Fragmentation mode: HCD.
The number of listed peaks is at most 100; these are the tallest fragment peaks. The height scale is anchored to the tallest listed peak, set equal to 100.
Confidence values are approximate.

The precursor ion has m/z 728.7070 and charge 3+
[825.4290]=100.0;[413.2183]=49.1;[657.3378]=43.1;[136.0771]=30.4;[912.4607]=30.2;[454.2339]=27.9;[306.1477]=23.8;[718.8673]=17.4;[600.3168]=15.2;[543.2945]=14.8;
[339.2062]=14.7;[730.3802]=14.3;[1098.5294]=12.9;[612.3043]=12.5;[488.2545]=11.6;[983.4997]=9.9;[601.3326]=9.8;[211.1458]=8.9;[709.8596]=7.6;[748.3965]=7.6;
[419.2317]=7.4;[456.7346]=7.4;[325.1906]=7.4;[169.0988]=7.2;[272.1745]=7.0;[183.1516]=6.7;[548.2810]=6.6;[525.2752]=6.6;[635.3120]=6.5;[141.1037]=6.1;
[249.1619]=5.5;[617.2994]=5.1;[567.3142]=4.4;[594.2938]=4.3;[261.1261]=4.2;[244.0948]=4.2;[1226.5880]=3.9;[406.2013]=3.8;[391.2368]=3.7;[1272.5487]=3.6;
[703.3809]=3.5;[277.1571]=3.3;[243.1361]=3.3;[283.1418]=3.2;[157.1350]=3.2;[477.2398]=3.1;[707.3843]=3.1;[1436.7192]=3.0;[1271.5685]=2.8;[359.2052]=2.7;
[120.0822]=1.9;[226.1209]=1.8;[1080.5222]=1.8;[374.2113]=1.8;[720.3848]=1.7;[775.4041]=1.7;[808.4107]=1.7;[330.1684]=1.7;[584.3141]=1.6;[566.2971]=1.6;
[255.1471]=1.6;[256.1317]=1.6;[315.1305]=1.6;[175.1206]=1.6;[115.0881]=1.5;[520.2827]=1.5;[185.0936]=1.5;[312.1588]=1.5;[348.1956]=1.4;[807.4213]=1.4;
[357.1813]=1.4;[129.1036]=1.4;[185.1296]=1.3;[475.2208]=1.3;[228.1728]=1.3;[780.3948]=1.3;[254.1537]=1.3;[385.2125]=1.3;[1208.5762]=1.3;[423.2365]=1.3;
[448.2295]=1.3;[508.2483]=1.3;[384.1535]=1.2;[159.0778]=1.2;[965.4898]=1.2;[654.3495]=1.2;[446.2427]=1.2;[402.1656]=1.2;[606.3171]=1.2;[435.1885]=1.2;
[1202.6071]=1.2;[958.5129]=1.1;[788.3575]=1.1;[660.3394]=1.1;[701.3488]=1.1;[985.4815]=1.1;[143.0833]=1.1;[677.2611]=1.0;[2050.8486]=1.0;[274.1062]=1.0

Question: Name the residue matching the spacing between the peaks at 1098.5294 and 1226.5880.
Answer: The gap amounts to 128.0586; the matching residue is glutamine (Q) at residue mass 128.0586.

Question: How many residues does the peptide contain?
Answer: The peptide is 22 residues long.

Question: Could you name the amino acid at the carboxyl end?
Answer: Arginine, i.e. R.

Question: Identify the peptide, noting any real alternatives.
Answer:
1. AAYLESLPLQDASPAGGPSSPR	confident

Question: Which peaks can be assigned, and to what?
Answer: 825.4290 = y9; 413.2183 = y9++; 657.3378 = y7; 136.0771 = imm(Y); 912.4607 = y10; 454.2339 = internal-PLQD; 306.1477 = b3; 718.8673 = y15++; 600.3168 = y6; 543.2945 = y5; 339.2062 = internal-PLQ; 730.3802 = b7-H2O; 1098.5294 = y12; 612.3043 = internal-PLQDAS; 983.4997 = y11; 211.1458 = internal-LP; 709.8596 = y15-H2O++; 748.3965 = b7; 419.2317 = b4; 456.7346 = y10++; 169.0988 = internal-PA; 272.1745 = y2; 183.1516 = internal-LP-CO; 548.2810 = b5; 525.2752 = internal-PLQDA; 635.3120 = b6; 141.1037 = internal-PA-CO; 249.1619 = internal-YL-CO; 617.2994 = b6-H2O; 244.0948 = internal-QD; 1226.5880 = y13; 406.2013 = internal-YLE; 391.2368 = a4; 277.1571 = internal-YL; 243.1361 = internal-LE; 283.1418 = internal-PAGG; 477.2398 = internal-AYLE; 1436.7192 = y15; 359.2052 = y3; 226.1209 = internal-PAG; 1080.5222 = y12-H2O; 775.4041 = y16++; 808.4107 = y9-NH3; 330.1684 = internal-LES; 255.1471 = y2-NH3; 256.1317 = internal-ASP; 315.1305 = internal-QDA; 175.1206 = y1; 115.0881 = a2; 520.2827 = a5; 185.0936 = internal-SP; 312.1588 = internal-LES-H2O; 348.1956 = internal-AYL; 807.4213 = y9-H2O; 357.1813 = internal-LQD; 1208.5762 = y13-H2O; 159.0778 = internal-AS; 965.4898 = y11-H2O; 446.2427 = y4; 402.1656 = internal-QDAS; 143.0833 = b2; 274.1062 = internal-DAS

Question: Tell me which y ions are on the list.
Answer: y1, y2, y3, y4, y5, y6, y7, y9, y10, y11, y12, y13, y15 and y16.

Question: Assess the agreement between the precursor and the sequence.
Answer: Computed m/z 728.7026, giving +6.1 ppm error.